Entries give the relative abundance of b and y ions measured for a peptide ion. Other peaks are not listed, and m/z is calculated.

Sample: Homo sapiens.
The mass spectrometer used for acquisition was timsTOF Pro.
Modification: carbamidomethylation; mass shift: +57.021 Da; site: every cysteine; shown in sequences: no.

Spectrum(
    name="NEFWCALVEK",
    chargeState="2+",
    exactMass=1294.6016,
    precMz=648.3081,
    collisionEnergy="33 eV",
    masses=[375.224, 391.161, 488.308, 559.345, 577.241, 719.376, 905.455, 921.392, 1052.523],
    heights=[380, 999, 434, 288, 489, 472, 310, 277, 304],
    annotation=["y3", "b3", "y4", "y5", "b4", "y6", "y7", "b7", "y8"]
)

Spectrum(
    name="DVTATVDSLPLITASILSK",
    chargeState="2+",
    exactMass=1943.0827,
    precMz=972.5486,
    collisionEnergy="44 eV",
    masses=[387.187, 488.235, 547.345, 587.304, 702.330, 719.430, 789.362, 832.514, 945.598, 1042.651, 1155.735, 1242.767, 1357.794, 1456.862],
    heights=[505, 250, 999, 369, 456, 570, 282, 358, 49, 195, 624, 119, 548, 310],
    annotation=["b4", "b5", "y5", "b6", "b7", "y7", "b8", "y8", "y9", "y10", "y11", "y12", "y13", "y14"]
)

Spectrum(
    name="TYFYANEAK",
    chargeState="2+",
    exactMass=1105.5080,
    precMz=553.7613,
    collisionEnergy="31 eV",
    masses=[347.193, 461.235, 532.273, 695.336, 842.404, 1005.468],
    heights=[383, 597, 393, 999, 795, 179],
    annotation=["y3", "y4", "y5", "y6", "y7", "y8"]
)

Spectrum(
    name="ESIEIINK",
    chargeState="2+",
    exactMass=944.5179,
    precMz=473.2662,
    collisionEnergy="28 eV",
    masses=[261.156, 330.166, 374.240, 459.209, 487.324, 572.293, 616.366, 729.451, 799.420, 816.483],
    heights=[999, 215, 547, 183, 502, 147, 246, 468, 147, 194],
    annotation=["y2", "b3", "y3", "b4", "y4", "b5", "y5", "y6", "b7", "y7"]
)

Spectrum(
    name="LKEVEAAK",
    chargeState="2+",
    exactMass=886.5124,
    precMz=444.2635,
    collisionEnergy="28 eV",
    masses=[289.187, 371.229, 418.230, 517.298, 599.340, 646.341, 774.436],
    heights=[300, 316, 250, 329, 243, 999, 218],
    annotation=["y3", "b3", "y4", "y5", "b5", "y6", "y7"]
)